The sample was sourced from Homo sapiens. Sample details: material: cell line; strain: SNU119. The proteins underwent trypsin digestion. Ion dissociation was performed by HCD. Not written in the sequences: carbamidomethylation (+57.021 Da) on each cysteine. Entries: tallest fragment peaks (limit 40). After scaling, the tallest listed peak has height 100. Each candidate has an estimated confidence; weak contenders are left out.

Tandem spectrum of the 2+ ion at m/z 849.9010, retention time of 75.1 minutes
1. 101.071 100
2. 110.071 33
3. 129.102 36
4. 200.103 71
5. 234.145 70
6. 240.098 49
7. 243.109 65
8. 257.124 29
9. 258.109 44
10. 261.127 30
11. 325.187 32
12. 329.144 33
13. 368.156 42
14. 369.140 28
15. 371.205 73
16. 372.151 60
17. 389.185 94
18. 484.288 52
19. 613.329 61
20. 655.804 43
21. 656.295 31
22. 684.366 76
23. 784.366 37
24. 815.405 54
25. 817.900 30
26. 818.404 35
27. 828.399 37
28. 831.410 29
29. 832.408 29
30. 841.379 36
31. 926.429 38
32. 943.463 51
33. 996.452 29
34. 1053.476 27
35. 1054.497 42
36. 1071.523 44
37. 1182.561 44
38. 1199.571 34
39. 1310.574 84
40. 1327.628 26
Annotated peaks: y2 = 234.145; y3 = 371.205; y4 = 484.288; y5 = 613.329; y6 = 684.366; y7 = 815.405; y8 = 943.463; y9 = 1071.523; y10 = 1199.571; y11 = 1327.628; b2 = 243.109; b3 = 372.151; y1-H2O = 129.102; y8-NH3 = 926.429; y9-NH3 = 1054.497; y10-NH3 = 1182.561; y11-NH3++ = 655.804; y13-NH3++ = 784.366; b11-H2O = 1310.574; prec-NH3++ = 841.379; int QE-H2O = 240.098; int QQ = 257.124; int QE = 258.109; Q immonium = 101.071; H immonium = 110.071
Best match: (+43.01)-AQEQQQQMAELHSK
Confidence: very high
Modified residues: carbamylation on the N-terminus | Chemical formula: C68H111N23O26S | Theoretical neutral mass: 1697.7791 Da | Precursor mass error: +4.9 ppm | Share of listed intensity explained: 69% | Protein: Ribosome-binding protein 1 (RRBP1, Q9P2E9) | Protein positions: 908-921 | Protein's organism: Homo sapiens | Observed mass: 1697.787 Da